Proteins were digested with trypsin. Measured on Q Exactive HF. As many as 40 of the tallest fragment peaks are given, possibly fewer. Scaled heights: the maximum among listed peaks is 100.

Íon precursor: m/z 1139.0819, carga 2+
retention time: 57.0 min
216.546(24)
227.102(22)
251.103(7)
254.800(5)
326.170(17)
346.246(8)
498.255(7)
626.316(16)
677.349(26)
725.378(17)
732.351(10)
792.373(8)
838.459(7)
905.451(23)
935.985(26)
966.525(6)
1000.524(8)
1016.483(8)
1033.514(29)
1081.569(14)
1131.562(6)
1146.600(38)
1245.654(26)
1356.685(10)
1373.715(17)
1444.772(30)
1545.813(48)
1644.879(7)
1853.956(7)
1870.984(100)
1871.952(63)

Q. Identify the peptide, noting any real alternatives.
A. DYKPEVTAQVIQLDSEDKAK - high, 99%

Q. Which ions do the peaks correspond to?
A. internal PE 227.102, a2 251.103, internal PEV 326.170, y3 346.246, internal PEVTA 498.255, internal PEVTAQ 626.316, y6 677.349, b6 732.351, y7 792.373, y8 905.451, y17 2+ 935.985, y9-NH3 1016.483, y9 1033.514, y19 2+ 1081.569, b10 1131.562, y10 1146.600, y11 1245.654, y12-NH3 1356.685, y12 1373.715, y13 1444.772, y14 1545.813, y15 1644.879, y17-NH3 1853.956, y17 1870.984

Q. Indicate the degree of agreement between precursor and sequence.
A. The expected m/z is 1139.0841, making the error -1.9 ppm.

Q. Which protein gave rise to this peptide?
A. Foldase protein PrsA (prsA, Q8CVC6), residues 142 to 161.

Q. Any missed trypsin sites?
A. 1 missed: after K18.